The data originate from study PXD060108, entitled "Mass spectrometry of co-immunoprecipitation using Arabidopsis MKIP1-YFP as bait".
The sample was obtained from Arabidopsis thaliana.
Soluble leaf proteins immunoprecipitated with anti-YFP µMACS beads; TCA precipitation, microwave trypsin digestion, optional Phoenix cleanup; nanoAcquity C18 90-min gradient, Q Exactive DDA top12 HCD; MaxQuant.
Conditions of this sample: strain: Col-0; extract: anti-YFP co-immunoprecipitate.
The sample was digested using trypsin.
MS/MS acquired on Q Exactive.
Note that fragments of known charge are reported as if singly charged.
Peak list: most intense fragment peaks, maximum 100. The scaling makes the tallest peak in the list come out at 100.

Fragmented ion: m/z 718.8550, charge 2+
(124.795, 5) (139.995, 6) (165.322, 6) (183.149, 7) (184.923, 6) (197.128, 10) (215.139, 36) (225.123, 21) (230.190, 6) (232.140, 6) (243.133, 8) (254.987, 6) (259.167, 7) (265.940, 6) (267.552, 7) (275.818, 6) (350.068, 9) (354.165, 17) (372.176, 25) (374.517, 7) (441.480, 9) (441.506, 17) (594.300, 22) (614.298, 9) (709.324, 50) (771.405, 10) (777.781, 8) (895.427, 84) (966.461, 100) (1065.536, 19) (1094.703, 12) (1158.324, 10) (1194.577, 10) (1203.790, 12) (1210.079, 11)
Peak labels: 966.461 = y9, 895.427 = y8, 709.324 = y6, 215.139 = a2, 372.176 = b3, 594.300 = y5, 225.123 = b2-H2O, 1065.536 = y10, 354.165 = b3-H2O, 1194.577 = y11, 243.133 = b2, 232.140 = y2
Putative peptide: EIEVASVDSFQGR (prob. 99%)
Chemical formula: C61H97N17O23 | Calculated monoisotopic mass: 1435.6943 Da | Precursor error: +0.8 ppm | Bond coverage: 7 of 12 | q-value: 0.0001 | Source protein: Regulator of nonsense transcripts 1 homolog (UPF1, Q9FJR0) | Location: 840-852 | Protein's organism: Arabidopsis thaliana